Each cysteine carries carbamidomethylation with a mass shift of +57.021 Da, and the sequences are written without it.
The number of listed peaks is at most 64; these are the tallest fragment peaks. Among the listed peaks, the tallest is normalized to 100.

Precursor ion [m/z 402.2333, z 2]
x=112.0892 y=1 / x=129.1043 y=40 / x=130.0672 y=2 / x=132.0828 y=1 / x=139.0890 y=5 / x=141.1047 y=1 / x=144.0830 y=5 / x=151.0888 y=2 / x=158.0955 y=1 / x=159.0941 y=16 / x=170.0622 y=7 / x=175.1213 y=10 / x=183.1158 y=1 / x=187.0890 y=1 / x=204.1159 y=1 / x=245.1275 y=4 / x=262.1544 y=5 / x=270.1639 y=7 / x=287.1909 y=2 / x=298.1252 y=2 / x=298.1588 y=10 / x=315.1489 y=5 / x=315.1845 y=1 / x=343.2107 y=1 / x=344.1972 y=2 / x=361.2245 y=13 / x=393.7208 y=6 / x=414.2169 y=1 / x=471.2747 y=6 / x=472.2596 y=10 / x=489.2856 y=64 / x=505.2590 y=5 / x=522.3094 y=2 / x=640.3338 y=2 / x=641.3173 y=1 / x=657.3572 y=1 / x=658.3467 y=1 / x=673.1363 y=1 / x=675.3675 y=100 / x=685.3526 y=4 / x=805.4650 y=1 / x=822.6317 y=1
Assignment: KWQVSR (99%)
Calculated monoisotopic mass: 802.4450 Da
Explained intensity: 73%
Protein match: Acetyl-CoA acetyltransferase, cytosolic (ACAT2, Q9BWD1)
Organism: Homo sapiens
Labelled peaks: y1 (175.1213), y2 (262.1544), y3 (361.2245), y4 (489.2856), y5 (675.3675), b2 (315.1845), y1-NH3 (158.0955), y2-NH3 (245.1275), y3-H2O (343.2107), y3-NH3 (344.1972), y4-H2O (471.2747), y4-NH3 (472.2596), y5-H2O (657.3572), b2-NH3 (298.1588), a2 (287.1909), precursor-NH3++ (393.7208), WQ internal (315.1489), WQV internal (414.2169), Imm-R-NH3 (112.0892), Imm-W (159.0941)

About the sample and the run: The sample was prepared from Homo sapiens. The proteins underwent trypsin digestion. The fragments were produced by HCD.